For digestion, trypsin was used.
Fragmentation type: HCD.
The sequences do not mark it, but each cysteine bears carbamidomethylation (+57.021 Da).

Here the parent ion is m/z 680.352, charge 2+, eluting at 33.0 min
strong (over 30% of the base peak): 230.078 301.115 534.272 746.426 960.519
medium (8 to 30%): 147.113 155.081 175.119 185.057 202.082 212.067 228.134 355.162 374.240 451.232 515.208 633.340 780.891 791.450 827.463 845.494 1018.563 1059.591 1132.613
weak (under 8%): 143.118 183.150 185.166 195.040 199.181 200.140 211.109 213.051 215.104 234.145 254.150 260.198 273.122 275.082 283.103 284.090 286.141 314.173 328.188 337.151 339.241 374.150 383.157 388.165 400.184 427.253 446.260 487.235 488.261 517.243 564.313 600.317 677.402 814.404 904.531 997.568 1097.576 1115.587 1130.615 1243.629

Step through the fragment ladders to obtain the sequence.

The precursor sits at m/z 680.352 with charge 2+, so the neutral mass is 1358.689 Da.

y series (read from the C-terminus; start 19.018, water plus a proton):
y1 147.113: +128.095 = K
y2 260.198: +113.085 = L/I
y3 374.240: +114.042 = N
y4 534.272: +160.032 = C(+57.02)
y5 633.340: +99.068 = V
y6 746.426: +113.086 = L/I
y7 845.494: +99.068 = V
y8 960.519: +115.025 = D
y9 1059.591: +99.072 = V
Between the last y ion and the whole peptide (MH+): 300.11 = a mass that would fit H + Y, or N + W

b ladder as read from the N-terminus, with a proton (1.007) as the base:
b2 230.078: +229.071 = a mass that would fit D + N
b3 301.115: +71.037 = A
b4 400.184: +99.069 = V
b5 515.208: +115.024 = D

So far the sequence reads {229.071}AVDVLVCNLK, with masses in place of the unread parts. Read L as L or I.

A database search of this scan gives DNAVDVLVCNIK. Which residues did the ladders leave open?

DN weighs 229.070, for the gap of 229.071.
Its calculated mass is 1358.686 Da, and the precursor gives 1358.689.

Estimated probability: 99%
Peak assignments: 230.078 b2 | 301.115 b3 | 960.519 y8 | 534.272 y4 | 746.426 y6 | 633.340 y5 | 1059.591 y9 | 845.494 y7 | 147.113 y1 | 212.067 b2-H2O | 374.240 y3 | 515.208 b5 | 202.082 a2 | 286.141 int AVD | 328.188 int DVL | 275.082 int CN | 400.184 b4 | 427.253 int VDVL | 213.051 b2-NH3 | 487.235 int LVCN | 215.104 int VD | 517.243 y4-NH3 | 388.165 int CNI | 374.150 int VCN | 283.103 b3-H2O | 383.157 b4-NH3 | 273.122 a3 | 284.090 b3-NH3 | 260.198 y2 | 314.173 int VDV
Probably mixed in: VQNNLNLIFER (2+), giving 175.119 y1 | 228.134 b2 | 451.232 y3 | 564.313 y4 | 677.402 y5 | 904.531 y7 | 1132.613 y9